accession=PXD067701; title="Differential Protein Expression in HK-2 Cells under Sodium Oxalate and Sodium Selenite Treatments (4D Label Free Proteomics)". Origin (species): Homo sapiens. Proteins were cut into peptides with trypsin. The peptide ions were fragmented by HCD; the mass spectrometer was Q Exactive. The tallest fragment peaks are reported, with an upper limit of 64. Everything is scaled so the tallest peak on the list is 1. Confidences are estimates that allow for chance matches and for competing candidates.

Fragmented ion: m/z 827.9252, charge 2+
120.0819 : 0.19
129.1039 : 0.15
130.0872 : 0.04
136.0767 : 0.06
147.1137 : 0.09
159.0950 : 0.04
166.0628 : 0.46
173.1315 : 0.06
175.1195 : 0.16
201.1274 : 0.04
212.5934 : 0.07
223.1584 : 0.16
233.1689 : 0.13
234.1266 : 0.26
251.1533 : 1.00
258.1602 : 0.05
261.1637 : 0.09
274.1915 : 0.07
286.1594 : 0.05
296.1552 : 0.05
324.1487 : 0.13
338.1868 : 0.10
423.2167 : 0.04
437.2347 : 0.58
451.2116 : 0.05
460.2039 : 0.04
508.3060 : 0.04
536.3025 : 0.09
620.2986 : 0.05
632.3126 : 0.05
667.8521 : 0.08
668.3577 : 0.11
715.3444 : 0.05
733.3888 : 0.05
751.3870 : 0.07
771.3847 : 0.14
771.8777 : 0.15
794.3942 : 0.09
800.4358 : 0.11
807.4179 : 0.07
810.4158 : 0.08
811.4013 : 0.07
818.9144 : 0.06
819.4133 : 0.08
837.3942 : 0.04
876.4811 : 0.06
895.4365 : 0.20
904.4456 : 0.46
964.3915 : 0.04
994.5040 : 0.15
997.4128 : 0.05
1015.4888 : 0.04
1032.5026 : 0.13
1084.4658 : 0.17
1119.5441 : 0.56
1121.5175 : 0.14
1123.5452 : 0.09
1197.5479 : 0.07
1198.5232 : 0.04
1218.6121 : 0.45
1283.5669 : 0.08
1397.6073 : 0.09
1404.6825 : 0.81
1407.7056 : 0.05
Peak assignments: {"159.0950": "W immonium", "175.1195": "y1", "223.1584": "a2", "251.1533": "b2", "258.1602": "internal WV-CO", "274.1915": "y2", "286.1594": "internal WV", "296.1552": "internal HW-CO", "324.1487": "internal HW", "423.2167": "internal HWV", "437.2347": "b3", "508.3060": "a4", "536.3025": "b4", "733.3888": "b6-H2O", "751.3870": "b6", "771.3847": "y12 2+", "818.9144": "p-H2O 2+", "819.4133": "p-NH3 2+", "904.4456": "y7", "1015.4888": "y8-NH3", "1032.5026": "y8", "1119.5441": "y9", "1218.6121": "y10", "1404.6825": "y11"}
Top hit: IHWVSQPLMC(cam)EVR, firm
Modified residues: carbamidomethylation on C10
Chemical formula: C73H115N21O19S2
Explained intensity: 57%
Cleavages seen: 8 of 12
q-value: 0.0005
Measured neutral mass: 1653.836 Da
Specificity: one end was not made by the enzyme